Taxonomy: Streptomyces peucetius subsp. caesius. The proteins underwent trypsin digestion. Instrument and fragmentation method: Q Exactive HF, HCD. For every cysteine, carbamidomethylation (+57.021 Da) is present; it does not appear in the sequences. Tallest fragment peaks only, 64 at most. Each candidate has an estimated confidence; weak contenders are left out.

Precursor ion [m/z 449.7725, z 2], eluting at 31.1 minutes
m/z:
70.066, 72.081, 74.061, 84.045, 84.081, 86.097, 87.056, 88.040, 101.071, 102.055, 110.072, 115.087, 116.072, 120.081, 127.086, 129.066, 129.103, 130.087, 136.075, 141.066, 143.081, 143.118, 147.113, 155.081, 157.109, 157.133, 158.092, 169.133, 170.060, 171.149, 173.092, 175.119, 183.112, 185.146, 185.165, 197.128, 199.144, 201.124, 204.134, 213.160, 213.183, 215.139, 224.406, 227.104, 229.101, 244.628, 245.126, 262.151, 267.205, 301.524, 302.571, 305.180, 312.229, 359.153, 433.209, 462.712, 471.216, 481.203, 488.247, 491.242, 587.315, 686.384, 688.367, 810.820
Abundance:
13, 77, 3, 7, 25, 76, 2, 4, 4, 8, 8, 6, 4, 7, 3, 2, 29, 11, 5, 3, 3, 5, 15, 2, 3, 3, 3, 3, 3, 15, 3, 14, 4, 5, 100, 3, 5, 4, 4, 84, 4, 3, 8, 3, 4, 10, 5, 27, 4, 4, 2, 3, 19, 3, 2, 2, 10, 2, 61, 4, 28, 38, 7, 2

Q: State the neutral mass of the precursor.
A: 897.530 Da, where the mass equals 2 times (m/z − 1.00728).

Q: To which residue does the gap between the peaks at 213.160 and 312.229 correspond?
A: The gap amounts to 99.069; the matching residue is valine (V) at residue mass 99.068.

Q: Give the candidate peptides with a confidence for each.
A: VLVVPESR
Reliability: 0.99
Alternative assignments: none found

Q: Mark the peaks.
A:
imm P: 70.066
imm V: 72.081
imm E-H2O: 84.045
imm L/I: 86.097
imm E: 102.055
y1-H2O: 157.109
y1-NH3: 158.092
internal VP-CO: 169.133
internal VV-CO: 171.149
y1: 175.119
a2: 185.165
internal VP: 197.128
internal VV: 199.144
b2: 213.160
internal PE: 227.104
y4++: 244.628
y2-NH3: 245.126
y2: 262.151
b3: 312.229
y4-NH3: 471.216
y4: 488.247
y5: 587.315
y6: 686.384

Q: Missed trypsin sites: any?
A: It has none.

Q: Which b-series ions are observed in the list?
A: b2 and b3.

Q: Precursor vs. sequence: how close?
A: Calculation gives m/z 449.7715, hence an error of +2.3 ppm.